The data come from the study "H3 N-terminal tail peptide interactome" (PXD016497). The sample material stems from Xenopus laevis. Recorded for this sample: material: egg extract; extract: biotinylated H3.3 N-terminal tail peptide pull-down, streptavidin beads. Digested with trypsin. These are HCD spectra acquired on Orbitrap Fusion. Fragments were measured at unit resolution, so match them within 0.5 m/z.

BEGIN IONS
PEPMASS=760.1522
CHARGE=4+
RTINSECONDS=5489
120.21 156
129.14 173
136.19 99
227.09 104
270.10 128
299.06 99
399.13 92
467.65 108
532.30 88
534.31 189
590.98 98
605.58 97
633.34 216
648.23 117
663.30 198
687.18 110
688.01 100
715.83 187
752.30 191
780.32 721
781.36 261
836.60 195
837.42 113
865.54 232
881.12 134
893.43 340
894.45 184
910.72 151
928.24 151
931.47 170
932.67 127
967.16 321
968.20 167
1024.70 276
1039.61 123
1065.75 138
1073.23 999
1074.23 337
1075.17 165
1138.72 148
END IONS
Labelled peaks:
m/z 1073.23: y18 2+
m/z 780.32: b6
m/z 893.43: b7
m/z 967.16: y16 2+
m/z 1024.70: y17 2+
m/z 781.36: b6 isotope
m/z 633.34: b5
m/z 663.30: y5
m/z 836.60: y14 2+
m/z 534.31: y4
m/z 715.83: y18 3+
m/z 894.45: b7 isotope
m/z 129.14: a1
m/z 931.47: b15 2+
m/z 1138.72: b19 2+
m/z 270.10: b2
Suggested sequence: RLYEAFLPDNFIRPQTDQAVEVFIR 90%
Modified residues: none; Molecular formula: C140H213N37O39; Error: -0.8 ppm; Explained intensity: 59%; Bond coverage: 11 of 24; Order not fixed by the main ion series: R1-L2, Y3-A5, N10-F11, I12-Q15, T16-A19, V22-R25